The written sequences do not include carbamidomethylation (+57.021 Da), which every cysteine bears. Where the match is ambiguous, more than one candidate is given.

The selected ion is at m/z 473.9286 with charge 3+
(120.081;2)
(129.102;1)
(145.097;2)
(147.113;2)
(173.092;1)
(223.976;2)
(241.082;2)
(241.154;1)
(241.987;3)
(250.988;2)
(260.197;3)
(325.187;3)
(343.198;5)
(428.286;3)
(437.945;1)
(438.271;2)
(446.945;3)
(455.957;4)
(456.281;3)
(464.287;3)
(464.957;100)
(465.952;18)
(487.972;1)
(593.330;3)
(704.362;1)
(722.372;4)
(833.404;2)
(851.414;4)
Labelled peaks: imm(F) = 120.081; y1-H2O+ = 129.102; a2+ = 145.097; y1+ = 147.113; b2+ = 173.092; y2+ = 260.197; b4-H2O+ = 325.187; b4+ = 343.198; a5+ = 428.286; b5-H2O+ = 438.271; b5+ = 456.281; y4+ = 464.287; y5+ = 593.330; y6-H2O+ = 704.362; y6+ = 722.372; y7-H2O+ = 833.404; y7+ = 851.414
Putative peptide: TALGIIEEEGFLK
Match probability: 99%
Modifications: none
Formula: C65H106N14O21
Calculated mass: 1418.7657 Da
Mass error: -1.2 ppm
Backbone bonds with an ion: 9 of 12
Protein: Mitochondrial uncoupling protein 4 (SLC25A27, O95847)
Protein positions: 74-86
Species: Homo sapiens
Residues the ladder does not order: T1-A2, L3-G4, G10-F11

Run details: Taxonomy: Homo sapiens. The peptides come from proteins digested with trypsin. Fragmentation: HCD.